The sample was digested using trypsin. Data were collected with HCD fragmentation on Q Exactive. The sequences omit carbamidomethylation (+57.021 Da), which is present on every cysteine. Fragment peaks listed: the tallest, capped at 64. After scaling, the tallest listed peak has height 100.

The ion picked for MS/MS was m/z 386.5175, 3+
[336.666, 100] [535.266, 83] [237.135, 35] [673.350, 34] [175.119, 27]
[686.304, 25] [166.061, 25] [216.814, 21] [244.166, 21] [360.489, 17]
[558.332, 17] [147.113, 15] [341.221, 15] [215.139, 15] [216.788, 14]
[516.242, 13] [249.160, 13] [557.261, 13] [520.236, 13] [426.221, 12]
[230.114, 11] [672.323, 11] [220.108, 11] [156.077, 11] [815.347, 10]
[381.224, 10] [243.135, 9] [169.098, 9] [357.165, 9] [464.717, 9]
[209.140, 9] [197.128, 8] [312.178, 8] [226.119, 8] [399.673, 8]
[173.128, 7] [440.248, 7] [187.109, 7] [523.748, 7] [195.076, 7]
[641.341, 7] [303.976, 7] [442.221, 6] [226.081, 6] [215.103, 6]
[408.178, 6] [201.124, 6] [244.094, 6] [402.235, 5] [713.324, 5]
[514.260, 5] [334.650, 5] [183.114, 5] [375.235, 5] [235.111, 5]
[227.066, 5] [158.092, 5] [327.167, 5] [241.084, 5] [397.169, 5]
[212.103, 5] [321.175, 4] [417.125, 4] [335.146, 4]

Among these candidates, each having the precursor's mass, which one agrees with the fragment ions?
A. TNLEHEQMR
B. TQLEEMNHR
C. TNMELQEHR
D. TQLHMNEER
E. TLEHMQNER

B = TQLEEMNHR.

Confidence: 0.99
Interpreted peaks:
158.092 → y1-NH3
175.119 → y1
212.103 → b2-H2O
230.114 → b2
312.178 → y2
334.650 → y5-H2O²⁺
335.146 → y5-NH3²⁺
408.178 → y6²⁺
426.221 → y3
464.717 → y7²⁺
520.236 → y8-NH3²⁺
557.261 → y4
686.304 → y5
815.347 → y6